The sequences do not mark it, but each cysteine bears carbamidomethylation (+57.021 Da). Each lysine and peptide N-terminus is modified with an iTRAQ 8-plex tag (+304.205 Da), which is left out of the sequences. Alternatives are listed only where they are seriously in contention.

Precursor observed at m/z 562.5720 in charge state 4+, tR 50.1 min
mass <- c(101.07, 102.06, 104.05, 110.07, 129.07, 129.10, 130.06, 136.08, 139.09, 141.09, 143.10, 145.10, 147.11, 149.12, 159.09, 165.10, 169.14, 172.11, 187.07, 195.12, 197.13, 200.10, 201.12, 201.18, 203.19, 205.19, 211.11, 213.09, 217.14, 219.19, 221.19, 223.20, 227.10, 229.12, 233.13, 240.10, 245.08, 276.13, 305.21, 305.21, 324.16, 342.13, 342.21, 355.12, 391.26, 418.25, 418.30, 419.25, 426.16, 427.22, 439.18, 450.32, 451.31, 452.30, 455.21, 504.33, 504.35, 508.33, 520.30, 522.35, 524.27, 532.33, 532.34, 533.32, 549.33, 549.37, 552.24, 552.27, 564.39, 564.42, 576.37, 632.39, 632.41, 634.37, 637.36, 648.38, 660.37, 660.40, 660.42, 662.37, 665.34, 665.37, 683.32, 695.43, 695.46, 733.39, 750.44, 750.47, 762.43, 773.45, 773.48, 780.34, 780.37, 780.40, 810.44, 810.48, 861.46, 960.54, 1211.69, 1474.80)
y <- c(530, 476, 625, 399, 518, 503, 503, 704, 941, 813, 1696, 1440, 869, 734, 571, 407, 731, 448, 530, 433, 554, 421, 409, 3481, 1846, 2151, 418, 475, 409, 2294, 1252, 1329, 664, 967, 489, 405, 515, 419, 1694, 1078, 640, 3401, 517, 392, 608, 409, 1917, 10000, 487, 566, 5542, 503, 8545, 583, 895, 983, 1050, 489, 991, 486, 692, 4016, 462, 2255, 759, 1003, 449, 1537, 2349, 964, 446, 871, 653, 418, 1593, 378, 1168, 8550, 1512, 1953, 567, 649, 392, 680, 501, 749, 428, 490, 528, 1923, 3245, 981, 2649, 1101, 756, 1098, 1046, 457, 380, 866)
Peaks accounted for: 451.31 = y1 +K; 564.39 = y2 +L; 695.43 = y3 +M; 810.48 = y4 +D; 1474.80 = y10; 419.25 = b1 +N; 532.34 = b2 +L; 660.40 = b3 +Q; 773.48 = b4 +I; 391.26 = a1; 504.35 = a2; 632.39 = a3; 342.13 = PED internal; 439.18 = PPED internal; 455.21 = PEDL internal; 665.34 = PPEDLI internal; 104.05 = M immonium; 305.21 = intact tag
ID: NLQIPPEDLIDMLK [0.98]
Mods: only the fixed ones | Chemical formula: C87[13C]14H171N23[15N]2O29S | Intensity explained: 41% | Protein's organism: Felis catus | Order taken from the database: P5-I10

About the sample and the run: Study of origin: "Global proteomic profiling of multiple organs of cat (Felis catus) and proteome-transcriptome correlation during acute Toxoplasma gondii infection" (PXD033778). Species: Felis catus. Conditions of this sample: time: 7 days post-infection. Digestion: trypsin. Note that the instrument was TripleTOF 5600.